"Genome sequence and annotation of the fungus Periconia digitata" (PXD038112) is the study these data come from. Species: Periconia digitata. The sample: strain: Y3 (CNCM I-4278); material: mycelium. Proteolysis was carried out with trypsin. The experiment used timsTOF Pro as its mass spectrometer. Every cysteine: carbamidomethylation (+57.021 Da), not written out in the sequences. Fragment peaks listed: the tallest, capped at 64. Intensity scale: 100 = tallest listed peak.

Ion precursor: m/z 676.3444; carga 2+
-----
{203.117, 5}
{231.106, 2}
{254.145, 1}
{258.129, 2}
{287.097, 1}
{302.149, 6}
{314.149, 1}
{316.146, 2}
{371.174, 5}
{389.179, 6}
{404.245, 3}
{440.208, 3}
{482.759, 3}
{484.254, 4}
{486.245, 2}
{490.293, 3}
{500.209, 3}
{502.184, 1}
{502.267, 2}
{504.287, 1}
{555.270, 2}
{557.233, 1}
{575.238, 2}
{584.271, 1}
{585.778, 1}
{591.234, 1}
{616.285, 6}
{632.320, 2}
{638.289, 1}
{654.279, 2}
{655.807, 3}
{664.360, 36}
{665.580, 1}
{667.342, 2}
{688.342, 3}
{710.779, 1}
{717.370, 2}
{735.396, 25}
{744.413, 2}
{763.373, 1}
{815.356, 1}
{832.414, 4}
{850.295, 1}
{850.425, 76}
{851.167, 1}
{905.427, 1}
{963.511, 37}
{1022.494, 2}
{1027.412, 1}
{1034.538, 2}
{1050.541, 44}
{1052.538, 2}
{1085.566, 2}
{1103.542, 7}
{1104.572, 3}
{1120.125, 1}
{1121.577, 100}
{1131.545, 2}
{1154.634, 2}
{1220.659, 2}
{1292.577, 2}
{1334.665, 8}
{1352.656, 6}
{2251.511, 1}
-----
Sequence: MVASLDAPYSGLK
Conf.: near certain
Modifications: none
Theoretical neutral mass: 1350.6853 Da
Mass error: -8.2 ppm
Order not fixed by the main ion series: P8-Y9, S10-K13
Peak assignments:
-----
{203.117, 5} <a2>
{231.106, 2} <unknown>
{254.145, 1} <unknown>
{258.129, 2} <unknown>
{287.097, 1} <unknown>
{302.149, 6} <b3>
{314.149, 1} <unknown>
{316.146, 2} <internal-SLD>
{371.174, 5} <b4-18>
{389.179, 6} <b4>
{404.245, 3} <y4>
{440.208, 3} <unknown>
{482.759, 3} <unknown>
{484.254, 4} <b5-18>
{486.245, 2} <unknown>
{490.293, 3} <unknown>
{500.209, 3} <unknown>
{502.184, 1} <unknown>
{502.267, 2} <b5>
{504.287, 1} <unknown>
{555.270, 2} <unknown>
{557.233, 1} <unknown>
{575.238, 2} <unknown>
{584.271, 1} <unknown>
{585.778, 1} <unknown>
{591.234, 1} <unknown>
{616.285, 6} <unknown>
{632.320, 2} <unknown>
{638.289, 1} <unknown>
{654.279, 2} <unknown>
{655.807, 3} <unknown>
{664.360, 36} <y6>
{665.580, 1} <unknown>
{667.342, 2} <parent-18^2+>
{688.342, 3} <b7>
{710.779, 1} <unknown>
{717.370, 2} <unknown>
{735.396, 25} <y7>
{744.413, 2} <unknown>
{763.373, 1} <unknown>
{815.356, 1} <unknown>
{832.414, 4} <y8-18>
{850.295, 1} <unknown>
{850.425, 76} <y8>
{851.167, 1} <unknown>
{905.427, 1} <unknown>
{963.511, 37} <y9>
{1022.494, 2} <unknown>
{1027.412, 1} <unknown>
{1034.538, 2} <unknown>
{1050.541, 44} <y10>
{1052.538, 2} <unknown>
{1085.566, 2} <unknown>
{1103.542, 7} <unknown>
{1104.572, 3} <y11-17>
{1120.125, 1} <unknown>
{1121.577, 100} <y11>
{1131.545, 2} <unknown>
{1154.634, 2} <unknown>
{1220.659, 2} <y12>
{1292.577, 2} <unknown>
{1334.665, 8} <unknown>
{1352.656, 6} <unknown>
{2251.511, 1} <unknown>
-----